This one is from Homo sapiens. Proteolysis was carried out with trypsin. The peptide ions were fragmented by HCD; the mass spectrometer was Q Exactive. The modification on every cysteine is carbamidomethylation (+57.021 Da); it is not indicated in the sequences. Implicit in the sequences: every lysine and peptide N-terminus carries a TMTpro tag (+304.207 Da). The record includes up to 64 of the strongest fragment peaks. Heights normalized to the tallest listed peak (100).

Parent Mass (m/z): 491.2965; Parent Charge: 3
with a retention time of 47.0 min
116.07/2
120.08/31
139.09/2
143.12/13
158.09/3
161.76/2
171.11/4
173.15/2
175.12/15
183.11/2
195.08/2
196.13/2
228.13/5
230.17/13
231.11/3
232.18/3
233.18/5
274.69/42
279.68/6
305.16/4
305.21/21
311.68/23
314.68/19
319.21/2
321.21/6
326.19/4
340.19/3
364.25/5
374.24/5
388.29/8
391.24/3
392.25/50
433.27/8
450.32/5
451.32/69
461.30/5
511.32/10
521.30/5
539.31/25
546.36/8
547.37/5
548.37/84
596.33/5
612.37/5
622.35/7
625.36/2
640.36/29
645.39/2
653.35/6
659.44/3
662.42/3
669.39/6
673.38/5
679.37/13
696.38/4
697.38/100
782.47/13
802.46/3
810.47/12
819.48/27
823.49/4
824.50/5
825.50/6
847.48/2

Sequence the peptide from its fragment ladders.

A precursor at m/z 491.2965 with charge 3+ means a neutral mass of 1470.868 Da.

We read the y series from the C-terminus, starting from water plus a proton (19.018):
y1 451.32: +432.30 = K(+304.21)
y2 548.37: +97.05 = P
y3 662.42: +114.05 = N
From: last y ion; to: whole peptide (MH+); difference: 809.45 = a stretch that the mass alone does not identify

The b series goes from the N-terminus, and its starting value is a proton (1.007):
b1 392.25: +391.24 = S with the terminal +304.21
b2 539.31: +147.06 = F
b3 640.36: +101.05 = T
b4 697.38: +57.02 = G
b5 810.47: +113.09 = L/I
From the last b ion to the whole peptide (MH+, less water): 643.39 = a stretch that the mass alone does not identify

So the match is SFTGLNPK, and its mass works out to 1470.869 Da. The steps do not tell L from I, so the letters chosen there are not shown by the ladders.

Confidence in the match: near certain
Assignments: 451.32 [y1]; 548.37 [y2]; 274.69 [y2++]; 662.42 [y3]; 392.25 [b1]; 539.31 [b2]; 640.36 [b3]; 697.38 [b4]; 810.47 [b5]; 645.39 [y3-NH3]; 521.30 [b2-H2O]; 622.35 [b3-H2O]; 679.37 [b4-H2O]; 364.25 [a1]; 511.32 [a2]; 612.37 [a3]; 669.39 [a4]; 782.47 [a5]; 143.12 [internal GL-CO]; 171.11 [internal GL]; 228.13 [internal LN]; 120.08 [imm(F)]; 305.21 [intact tag]